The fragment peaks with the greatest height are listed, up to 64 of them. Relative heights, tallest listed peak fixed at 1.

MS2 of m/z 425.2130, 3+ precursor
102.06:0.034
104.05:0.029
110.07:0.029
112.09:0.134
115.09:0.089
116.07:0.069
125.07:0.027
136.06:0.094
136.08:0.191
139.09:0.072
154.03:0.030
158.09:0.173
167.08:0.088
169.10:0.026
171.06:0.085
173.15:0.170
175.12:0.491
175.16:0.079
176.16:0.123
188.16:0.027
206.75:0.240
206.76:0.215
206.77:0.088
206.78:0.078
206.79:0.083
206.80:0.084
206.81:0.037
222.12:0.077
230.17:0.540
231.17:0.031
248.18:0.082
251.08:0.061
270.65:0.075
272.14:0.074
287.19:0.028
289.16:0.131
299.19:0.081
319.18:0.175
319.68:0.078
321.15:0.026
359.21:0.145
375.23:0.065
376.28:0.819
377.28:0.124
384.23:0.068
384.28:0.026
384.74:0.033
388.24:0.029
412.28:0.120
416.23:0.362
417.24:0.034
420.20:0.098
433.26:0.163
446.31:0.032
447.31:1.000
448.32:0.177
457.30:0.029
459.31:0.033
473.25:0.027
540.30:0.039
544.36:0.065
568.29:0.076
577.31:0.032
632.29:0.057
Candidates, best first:
  [TMT6plex]-DNPGDVASNR - more likely than not, 75%
  another sequence or form - less likely, 25%
Precursor neutral mass: 1272.617 Da
Peak assignments: [(158.09, "y1-NH3"), (175.12, "y1"), (230.17, "b2^2+"), (289.16, "y2"), (359.21, "y3-NH3"), (376.28, "y3"), (377.28, "y3 iso1"), (447.31, "y4"), (448.32, "y4 iso1"), (459.31, "b2")]

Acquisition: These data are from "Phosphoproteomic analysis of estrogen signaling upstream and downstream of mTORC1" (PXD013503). Organism of origin: Homo sapiens. Conditions of this sample: strain: MCF-7; material: cells; mixed conditions: estrogen; estrogen plus rapamycin. MS instrument: Q Exactive. Fragment tolerance: 0.5 m/z.